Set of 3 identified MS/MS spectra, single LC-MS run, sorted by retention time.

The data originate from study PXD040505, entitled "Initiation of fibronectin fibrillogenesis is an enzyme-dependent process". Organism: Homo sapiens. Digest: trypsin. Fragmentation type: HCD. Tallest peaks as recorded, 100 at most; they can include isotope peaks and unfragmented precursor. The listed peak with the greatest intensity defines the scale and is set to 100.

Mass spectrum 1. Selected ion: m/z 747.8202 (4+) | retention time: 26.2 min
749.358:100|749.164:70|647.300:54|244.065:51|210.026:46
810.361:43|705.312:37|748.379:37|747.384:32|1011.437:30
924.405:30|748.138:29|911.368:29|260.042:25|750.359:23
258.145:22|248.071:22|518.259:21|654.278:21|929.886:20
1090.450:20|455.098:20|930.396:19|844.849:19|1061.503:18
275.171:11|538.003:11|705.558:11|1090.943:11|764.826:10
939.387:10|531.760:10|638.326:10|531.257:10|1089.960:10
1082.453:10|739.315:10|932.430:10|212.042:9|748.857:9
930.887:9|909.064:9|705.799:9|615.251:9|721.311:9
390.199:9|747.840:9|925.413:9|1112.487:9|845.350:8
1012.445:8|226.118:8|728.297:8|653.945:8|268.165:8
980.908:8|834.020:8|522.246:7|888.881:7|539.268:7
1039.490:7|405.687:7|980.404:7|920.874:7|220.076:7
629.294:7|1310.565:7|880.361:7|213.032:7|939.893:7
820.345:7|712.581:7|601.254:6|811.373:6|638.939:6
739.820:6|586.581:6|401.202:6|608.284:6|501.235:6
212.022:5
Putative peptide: SC[+57.0215]TTEGRQDGHLWC[+57.0215]STTSNYEQDQK, 99%
Formula: C120H182N38O48S2
Protein: Fibronectin (FN1, P02751)
Residues: 373-397
Species: Homo sapiens
Order taken from the database: S1-C2, T3-H11, L12-C14, S15-T16, Q24-K25
Assignments: 647.300 y5, 810.361 y6, 1011.437 y8, 924.405 y7, 258.145 y2-NH3, 248.071 b2, 518.259 y4, 929.886 b16-H2O^2, 1090.450 y18-NH3^2, 930.396 b16-H2O^2+i, 844.849 b14^2, 275.171 y2, 1090.943 y18-NH3^2+i, 1089.960 b19^2, 615.251 b11^2, 390.199 y3, 925.413 y7+i, 1112.487 y9, 845.350 b14^2+i, 1012.445 y8+i, 980.908 b17-H2O^2+i, 405.687 y6^2, 980.404 b17-H2O^2, 220.076 a2, 629.294 y5-H2O, 501.235 y4-NH3

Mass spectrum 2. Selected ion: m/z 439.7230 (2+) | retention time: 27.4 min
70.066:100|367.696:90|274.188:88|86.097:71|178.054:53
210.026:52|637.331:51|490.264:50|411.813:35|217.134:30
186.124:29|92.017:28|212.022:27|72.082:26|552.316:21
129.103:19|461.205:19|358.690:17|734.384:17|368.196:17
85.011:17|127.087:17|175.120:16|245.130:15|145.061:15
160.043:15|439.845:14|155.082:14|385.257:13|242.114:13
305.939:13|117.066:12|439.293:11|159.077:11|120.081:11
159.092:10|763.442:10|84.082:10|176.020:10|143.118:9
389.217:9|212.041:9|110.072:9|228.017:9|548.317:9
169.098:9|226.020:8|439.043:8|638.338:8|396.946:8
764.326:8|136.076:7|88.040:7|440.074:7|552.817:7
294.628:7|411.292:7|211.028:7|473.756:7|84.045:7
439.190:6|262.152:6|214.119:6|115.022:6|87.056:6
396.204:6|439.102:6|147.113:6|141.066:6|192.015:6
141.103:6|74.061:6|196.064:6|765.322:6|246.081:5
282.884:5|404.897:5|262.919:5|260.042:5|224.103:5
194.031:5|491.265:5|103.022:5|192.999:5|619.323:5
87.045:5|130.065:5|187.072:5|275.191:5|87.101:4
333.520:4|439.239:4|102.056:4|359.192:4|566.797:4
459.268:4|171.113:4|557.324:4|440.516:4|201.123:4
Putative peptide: SGPFTDVR, 99%
Formula: C38H59N11O13
Protein: Fibronectin (FN1, P02751)
Residues: 283-290
Species: Homo sapiens
Order taken from the database: none
Assignments: 70.066 immonium P, 367.696 y6^2, 274.188 y2, 637.331 y5, 490.264 y4, 72.082 immonium V, 461.205 internal PFTD, 358.690 y6-H2O^2, 734.384 y6, 368.196 y6^2+i, 175.120 y1, 145.061 b2, 242.114 b3, 117.066 a2, 120.081 immonium F, 389.217 y3, 638.338 y5+i, 88.040 immonium D, 214.119 a3, 396.204 y7^2, 74.061 immonium T, 224.103 b3-H2O, 491.265 y4+i, 619.323 y5-H2O, 275.191 y2+i, 359.192 y6-H2O^2+i

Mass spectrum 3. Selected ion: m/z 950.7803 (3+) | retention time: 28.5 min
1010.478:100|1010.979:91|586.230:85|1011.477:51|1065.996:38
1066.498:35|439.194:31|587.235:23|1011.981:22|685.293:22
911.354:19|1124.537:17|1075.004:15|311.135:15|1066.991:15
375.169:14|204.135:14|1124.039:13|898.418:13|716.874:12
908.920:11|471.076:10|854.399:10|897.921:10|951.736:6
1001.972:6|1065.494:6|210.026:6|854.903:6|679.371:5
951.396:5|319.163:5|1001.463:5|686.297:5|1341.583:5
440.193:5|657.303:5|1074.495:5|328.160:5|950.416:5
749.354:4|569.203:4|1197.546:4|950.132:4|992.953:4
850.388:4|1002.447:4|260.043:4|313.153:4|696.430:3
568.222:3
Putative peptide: QAQQM[+15.9949]VQPQSPVAVSQSKPGC[+57.0215]YDN[+0.9840]GK selected as M+1, 85% or another sequence or form, 15%
Formula: C118H189N35O43S2
Protein: Fibronectin (FN1, P02751)
Residues: 32-57
Species: Homo sapiens
Order taken from the database: Q1-Q3, P8-Q9, P11-V14, S15-K18, P19-D23, G25-K26
Assignments: 1010.478 y19^2, 1010.979 y19^2+i, 586.230 b5-NH3, 1011.477 y19^2+2i, 1065.996 y20-NH3^2, 1066.498 y20-NH3^2+i, 439.194 b4-NH3, 587.235 b5-NH3+i, 1011.981 y19^2+3i, 685.293 b6-NH3, 911.354 y8, 1124.537 y21^2+i, 1075.004 y20^2+i, 311.135 b3-NH3, 1066.991 y20-NH3^2+2i, 375.169 internal QM[+15.9949]V, 204.135 y2, 1124.039 y21^2, 898.418 y17^2+i, 854.399 y16^2, 897.921 y17^2, 1001.972 y19-H2O^2+i, 1065.494 y20-H2O^2, 854.903 y16^2+i, 319.163 y3, 1001.463 y19-H2O^2, 686.297 b6-NH3+i, 1341.583 y12, 440.193 b4-NH3+i, 1074.495 y20^2, 328.160 b3, 1197.546 y22^2, 313.153 internal PQS